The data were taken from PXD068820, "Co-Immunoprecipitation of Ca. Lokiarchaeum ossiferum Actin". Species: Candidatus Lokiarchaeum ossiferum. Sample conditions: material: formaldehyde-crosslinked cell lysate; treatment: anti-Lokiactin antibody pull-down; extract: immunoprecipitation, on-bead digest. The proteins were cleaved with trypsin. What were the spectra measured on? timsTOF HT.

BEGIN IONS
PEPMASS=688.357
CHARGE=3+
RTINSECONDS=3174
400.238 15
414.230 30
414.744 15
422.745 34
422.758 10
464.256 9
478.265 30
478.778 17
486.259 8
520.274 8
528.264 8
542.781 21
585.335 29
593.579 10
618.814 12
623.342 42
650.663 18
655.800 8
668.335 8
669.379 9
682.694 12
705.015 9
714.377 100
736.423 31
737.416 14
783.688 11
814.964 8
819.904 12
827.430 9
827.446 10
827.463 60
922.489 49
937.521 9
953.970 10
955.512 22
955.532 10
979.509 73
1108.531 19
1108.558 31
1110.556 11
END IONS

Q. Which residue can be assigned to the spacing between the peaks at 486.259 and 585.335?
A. Gap: 99.076 | Match: valine (V) | Residue mass: 99.068

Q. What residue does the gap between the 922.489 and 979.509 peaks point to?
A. The spacing comes out at 57.020. That corresponds to glycine (G), residue mass 57.021.

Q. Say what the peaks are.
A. 623.34 is y5 | 736.42 is y6 | 922.49 is y8 | 979.51 is y9 | 1108.56 is y10 | 618.81 is y11++ | 486.26 is b4 | 585.34 is b5 | 714.38 is b6 | 827.46 is b7 | 414.23 is b7++ | 955.51 is b8 | 478.27 is b8++ | 542.78 is b9++ | 937.52 is b8-H2O | 819.90 is b15-H2O++ | 682.69 is precursor-NH3+++

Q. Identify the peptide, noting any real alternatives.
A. TDRIVELQEGGELESFLK
Est. probability: 99%

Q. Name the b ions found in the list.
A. b4, b5, b6, b7, b8 and b9.

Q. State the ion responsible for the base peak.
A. The identity of the m/z 714.377 peak is b6: the first 6 residues (TDRIVE), charge 1+.